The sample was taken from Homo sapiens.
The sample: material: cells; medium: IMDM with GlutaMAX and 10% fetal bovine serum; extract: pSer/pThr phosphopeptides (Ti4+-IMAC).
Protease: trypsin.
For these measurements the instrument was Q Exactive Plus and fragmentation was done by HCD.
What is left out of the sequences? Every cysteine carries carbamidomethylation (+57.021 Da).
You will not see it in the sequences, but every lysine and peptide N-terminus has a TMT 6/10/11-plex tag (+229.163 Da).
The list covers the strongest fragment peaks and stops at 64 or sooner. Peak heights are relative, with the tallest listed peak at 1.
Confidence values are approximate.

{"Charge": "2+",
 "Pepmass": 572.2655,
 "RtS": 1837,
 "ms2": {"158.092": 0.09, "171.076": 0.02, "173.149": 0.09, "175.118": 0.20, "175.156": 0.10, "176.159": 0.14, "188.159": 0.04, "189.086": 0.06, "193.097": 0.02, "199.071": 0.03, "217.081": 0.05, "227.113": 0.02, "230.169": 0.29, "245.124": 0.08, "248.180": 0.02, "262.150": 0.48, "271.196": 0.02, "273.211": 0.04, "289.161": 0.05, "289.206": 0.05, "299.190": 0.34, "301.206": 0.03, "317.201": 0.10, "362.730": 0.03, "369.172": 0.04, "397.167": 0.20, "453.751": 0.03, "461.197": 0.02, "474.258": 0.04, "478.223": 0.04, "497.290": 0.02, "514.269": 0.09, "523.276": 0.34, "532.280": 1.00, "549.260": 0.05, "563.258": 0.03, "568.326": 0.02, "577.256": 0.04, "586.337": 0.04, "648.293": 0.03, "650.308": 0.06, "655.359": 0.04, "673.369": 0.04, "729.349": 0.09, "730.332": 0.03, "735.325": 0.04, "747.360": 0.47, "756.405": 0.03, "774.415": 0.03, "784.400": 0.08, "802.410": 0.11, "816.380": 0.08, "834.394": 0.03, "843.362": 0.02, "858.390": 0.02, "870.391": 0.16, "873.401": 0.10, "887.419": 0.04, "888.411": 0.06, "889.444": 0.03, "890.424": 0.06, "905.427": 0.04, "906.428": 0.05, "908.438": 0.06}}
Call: S(+79.97)PTASESR
Certainty: 0.99
Calculated mass: 1142.5172 Da; Matched intensity: 45%; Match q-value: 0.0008; Protein: Folliculin (FLCN, Q8NFG4); Species: Homo sapiens; Neutral mass: 1142.516 Da; Order not fixed by the main ion series: S5-E6
Fragment assignments: y1-NH3 158.092, y1 175.118, cleaved tag 230.169, y2-NH3 245.124, y2 262.150, a1 369.172, b1 397.167, y4-NH3 461.197, y4 478.223, b3-H3PO4 497.290, prec-H3PO4(2+) 523.276, y5 549.260, prec-H2O(2+) 563.258, b4-H3PO4 568.326, b3-H2O 577.256, b4-H2O 648.293, y6 650.308, b5-H3PO4 655.359, y7-H2O 729.349, y7-NH3 730.332, b5-H2O 735.325, y7 747.360, b6-H3PO4 784.400